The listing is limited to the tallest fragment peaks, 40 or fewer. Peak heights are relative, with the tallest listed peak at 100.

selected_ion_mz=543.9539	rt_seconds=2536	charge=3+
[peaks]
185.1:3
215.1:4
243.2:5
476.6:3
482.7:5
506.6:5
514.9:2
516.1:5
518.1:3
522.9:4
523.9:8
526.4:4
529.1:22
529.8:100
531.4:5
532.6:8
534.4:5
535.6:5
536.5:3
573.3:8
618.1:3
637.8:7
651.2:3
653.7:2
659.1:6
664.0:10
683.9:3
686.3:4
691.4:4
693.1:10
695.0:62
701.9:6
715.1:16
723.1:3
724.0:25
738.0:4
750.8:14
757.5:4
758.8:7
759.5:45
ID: IAEK[Carbamyl]DEEIDQLKR (moderate, 65%); else [Carbamyl]-IAEKDEEIDQLKR (very low, 15%)
The peaks do not settle the modification site.
Annotated peaks under the best match: 573.3 is y9++, 185.1 is b2+

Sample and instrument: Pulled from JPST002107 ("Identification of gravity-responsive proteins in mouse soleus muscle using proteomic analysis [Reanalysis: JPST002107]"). Derived from Mus musculus. Proteins were cut into peptides with trypsin. Fragmentation: CID; instrument: LTQ Orbitrap Elite. Fragment m/z values are accurate only to about 0.5.